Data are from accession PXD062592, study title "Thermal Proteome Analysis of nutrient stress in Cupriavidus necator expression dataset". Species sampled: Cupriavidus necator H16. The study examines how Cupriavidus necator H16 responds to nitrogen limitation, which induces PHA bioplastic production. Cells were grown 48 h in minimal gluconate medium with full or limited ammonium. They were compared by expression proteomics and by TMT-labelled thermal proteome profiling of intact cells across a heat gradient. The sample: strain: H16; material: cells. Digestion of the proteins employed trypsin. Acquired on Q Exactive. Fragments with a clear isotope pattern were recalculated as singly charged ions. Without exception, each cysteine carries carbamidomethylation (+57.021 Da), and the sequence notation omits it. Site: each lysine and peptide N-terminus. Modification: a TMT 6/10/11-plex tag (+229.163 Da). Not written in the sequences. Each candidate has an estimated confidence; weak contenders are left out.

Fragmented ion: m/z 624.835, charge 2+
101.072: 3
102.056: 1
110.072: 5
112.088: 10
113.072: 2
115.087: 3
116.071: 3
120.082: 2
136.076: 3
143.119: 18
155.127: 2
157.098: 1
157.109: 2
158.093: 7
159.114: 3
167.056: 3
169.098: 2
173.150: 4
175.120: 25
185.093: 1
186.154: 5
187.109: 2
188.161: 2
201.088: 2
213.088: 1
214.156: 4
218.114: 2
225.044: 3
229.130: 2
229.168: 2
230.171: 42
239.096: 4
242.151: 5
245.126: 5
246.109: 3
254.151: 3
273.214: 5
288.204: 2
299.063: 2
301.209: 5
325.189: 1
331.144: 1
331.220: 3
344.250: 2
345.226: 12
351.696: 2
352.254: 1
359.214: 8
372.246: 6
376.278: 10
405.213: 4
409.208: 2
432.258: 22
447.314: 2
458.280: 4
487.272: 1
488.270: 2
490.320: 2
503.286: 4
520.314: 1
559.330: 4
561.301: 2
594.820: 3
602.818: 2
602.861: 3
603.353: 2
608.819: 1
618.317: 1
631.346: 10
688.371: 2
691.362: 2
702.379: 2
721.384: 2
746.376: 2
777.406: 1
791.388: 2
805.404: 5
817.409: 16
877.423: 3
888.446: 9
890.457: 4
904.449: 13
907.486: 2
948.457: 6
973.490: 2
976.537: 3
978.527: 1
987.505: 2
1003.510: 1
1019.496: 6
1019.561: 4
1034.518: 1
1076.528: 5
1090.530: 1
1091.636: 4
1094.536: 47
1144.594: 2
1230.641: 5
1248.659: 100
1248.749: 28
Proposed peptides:
1. AAMQADAVSR, 0.99
Calculated mass: 1247.6495 Da
Bonds covered: 9 of 9
Taxon: Cupriavidus necator
Observed mass: 1247.655 Da
Order not fixed by the main ion series: none
Ion assignments: [(101.072, "Q immonium"), (112.088, "R-17 immonium"), (157.109, "y1-18"), (158.093, "y1-17"), (175.120, "y1"), (230.171, "cleaved tag"), (245.126, "y2-17"), (273.214, "a1"), (301.209, "b1"), (331.144, "internal-AMQ"), (344.250, "a2"), (372.246, "b2"), (432.258, "y4"), (503.286, "b3"), (603.353, "a4"), (618.317, "y6"), (631.346, "b4"), (702.379, "b5"), (746.376, "y7"), (817.409, "b6"), (877.423, "y8"), (888.446, "b7"), (948.457, "y9"), (987.505, "b8"), (1248.659, "prec")]